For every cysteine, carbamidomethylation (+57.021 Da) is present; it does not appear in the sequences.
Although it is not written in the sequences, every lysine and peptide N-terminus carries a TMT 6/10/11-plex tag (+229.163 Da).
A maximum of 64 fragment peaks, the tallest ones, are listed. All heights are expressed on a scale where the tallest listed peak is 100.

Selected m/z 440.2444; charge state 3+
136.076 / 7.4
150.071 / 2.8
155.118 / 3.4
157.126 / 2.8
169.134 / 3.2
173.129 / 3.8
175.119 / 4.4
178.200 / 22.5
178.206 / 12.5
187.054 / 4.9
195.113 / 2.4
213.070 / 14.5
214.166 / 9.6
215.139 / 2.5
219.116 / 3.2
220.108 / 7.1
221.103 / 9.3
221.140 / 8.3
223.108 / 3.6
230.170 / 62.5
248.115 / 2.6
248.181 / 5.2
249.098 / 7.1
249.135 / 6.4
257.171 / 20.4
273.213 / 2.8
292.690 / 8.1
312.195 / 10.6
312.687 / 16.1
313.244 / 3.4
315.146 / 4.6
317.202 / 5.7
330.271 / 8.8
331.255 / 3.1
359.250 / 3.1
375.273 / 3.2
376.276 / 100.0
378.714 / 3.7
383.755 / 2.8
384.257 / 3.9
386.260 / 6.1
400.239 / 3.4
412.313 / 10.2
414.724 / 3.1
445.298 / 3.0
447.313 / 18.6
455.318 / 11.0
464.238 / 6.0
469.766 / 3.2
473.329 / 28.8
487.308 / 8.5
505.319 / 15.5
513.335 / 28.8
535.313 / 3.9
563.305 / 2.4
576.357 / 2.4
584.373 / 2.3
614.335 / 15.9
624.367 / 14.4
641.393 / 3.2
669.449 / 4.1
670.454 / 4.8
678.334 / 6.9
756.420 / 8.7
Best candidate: AM[+31.9898]VDQHK
Estimated probability: 90%
Molecular formula: C50[13C]8H97N13[15N]2O17S; Mass error: -0.2 ppm; Explained intensity: 45%; Backbone bonds with an ion: 5 of 6; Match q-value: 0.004; Source protein: Glycine dehydrogenase (decarboxylating), mitochondrial (Gldc, Q91W43); Protein positions: 688-694; Measured neutral mass: 1317.711 Da; Order taken from the database: A1-M2
Assigned peaks:
136.076 / 7.4 "?"
150.071 / 2.8 "?"
155.118 / 3.4 "?"
157.126 / 2.8 "?"
169.134 / 3.2 "?"
173.129 / 3.8 "?"
175.119 / 4.4 "?"
178.200 / 22.5 "?"
178.206 / 12.5 "?"
187.054 / 4.9 "?"
195.113 / 2.4 "?"
213.070 / 14.5 "?"
214.166 / 9.6 "?"
215.139 / 2.5 "?"
219.116 / 3.2 "?"
220.108 / 7.1 "?"
221.103 / 9.3 "?"
221.140 / 8.3 "?"
223.108 / 3.6 "?"
230.170 / 62.5 "whole tag"
248.115 / 2.6 "?"
248.181 / 5.2 "?"
249.098 / 7.1 "?"
249.135 / 6.4 "?"
257.171 / 20.4 "y2++"
273.213 / 2.8 "a1"
292.690 / 8.1 "?"
312.195 / 10.6 "?"
312.687 / 16.1 "y3-NH3++"
313.244 / 3.4 "?"
315.146 / 4.6 "?"
317.202 / 5.7 "?"
330.271 / 8.8 "?"
331.255 / 3.1 "?"
359.250 / 3.1 "y1-NH3"
375.273 / 3.2 "?"
376.276 / 100.0 "y1"
378.714 / 3.7 "y4++"
383.755 / 2.8 "?"
384.257 / 3.9 "?"
386.260 / 6.1 "?"
400.239 / 3.4 "?"
412.313 / 10.2 "?"
414.724 / 3.1 "?"
445.298 / 3.0 "?"
447.313 / 18.6 "?"
455.318 / 11.0 "?"
464.238 / 6.0 "b2"
469.766 / 3.2 "?"
473.329 / 28.8 "?"
487.308 / 8.5 "?"
505.319 / 15.5 "?"
513.335 / 28.8 "y2"
535.313 / 3.9 "a3"
563.305 / 2.4 "b3"
576.357 / 2.4 "?"
584.373 / 2.3 "?"
614.335 / 15.9 "?"
624.367 / 14.4 "y3-NH3"
641.393 / 3.2 "y3"
669.449 / 4.1 "?"
670.454 / 4.8 "?"
678.334 / 6.9 "b4"
756.420 / 8.7 "y4"

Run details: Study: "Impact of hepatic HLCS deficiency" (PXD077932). The biological material was derived from Mus musculus. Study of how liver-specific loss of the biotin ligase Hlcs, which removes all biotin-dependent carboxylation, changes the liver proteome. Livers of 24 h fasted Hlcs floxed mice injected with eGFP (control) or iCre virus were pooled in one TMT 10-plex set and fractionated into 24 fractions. The sample: run type: fraction series; material: liver; genotype: Hlcs floxed; time: 24 h fasted; tmt mix: eGFP-injected control and iCre-injected Hlcs liver knockout; fraction: 5. Digestion enzyme: trypsin. These are HCD spectra acquired on Orbitrap Fusion Lumos.